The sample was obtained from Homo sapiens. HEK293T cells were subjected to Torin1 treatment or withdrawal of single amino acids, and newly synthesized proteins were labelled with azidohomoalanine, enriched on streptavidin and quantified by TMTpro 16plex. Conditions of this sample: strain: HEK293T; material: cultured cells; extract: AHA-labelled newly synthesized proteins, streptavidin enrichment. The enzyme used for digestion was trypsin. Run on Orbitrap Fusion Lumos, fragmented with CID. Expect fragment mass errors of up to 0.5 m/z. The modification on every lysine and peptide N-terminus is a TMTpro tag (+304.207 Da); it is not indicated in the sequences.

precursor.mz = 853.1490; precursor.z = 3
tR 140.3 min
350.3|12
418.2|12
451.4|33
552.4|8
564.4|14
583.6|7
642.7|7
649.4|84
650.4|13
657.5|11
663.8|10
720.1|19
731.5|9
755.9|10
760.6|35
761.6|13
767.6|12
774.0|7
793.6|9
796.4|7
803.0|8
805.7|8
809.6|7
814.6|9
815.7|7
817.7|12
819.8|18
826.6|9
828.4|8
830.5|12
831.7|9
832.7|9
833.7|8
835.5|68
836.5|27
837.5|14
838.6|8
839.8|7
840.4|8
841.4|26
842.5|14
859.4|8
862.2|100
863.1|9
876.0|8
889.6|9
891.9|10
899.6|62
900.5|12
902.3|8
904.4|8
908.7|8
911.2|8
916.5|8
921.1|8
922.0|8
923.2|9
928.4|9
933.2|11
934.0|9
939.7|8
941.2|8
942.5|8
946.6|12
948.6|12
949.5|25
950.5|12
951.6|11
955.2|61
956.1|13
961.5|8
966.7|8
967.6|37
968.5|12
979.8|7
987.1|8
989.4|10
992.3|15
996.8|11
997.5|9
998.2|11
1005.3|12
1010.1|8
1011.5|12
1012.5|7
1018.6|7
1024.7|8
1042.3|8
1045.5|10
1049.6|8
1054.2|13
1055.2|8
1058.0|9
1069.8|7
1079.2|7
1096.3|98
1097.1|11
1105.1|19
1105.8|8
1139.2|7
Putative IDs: {"DYIASLPFQVANVWPTK": "99%"}
PTMs: only the fixed ones | Calculated mass: 2556.4237 Da | Cleavages seen: 8 of 16 | Organism: Homo sapiens | Observed mass: 2556.425 Da | Residues the ladder does not order: Y2-A4, S5-L6, P7-V10, A11-V13
Fragment ions: 451.4 is y1; 552.4 is y2; 649.4 is y3; 650.4 is y3 isotope; 720.1 is b10^2+; 767.6 is b4; 835.5 is y4; 862.2 is b13^2+; 949.5 is b6-18; 950.5 is b6-18 isotope; 955.2 is b14^2+; 967.6 is b6; 968.5 is b6 isotope; 1054.2 is b16^2+; 1069.8 is y16^2+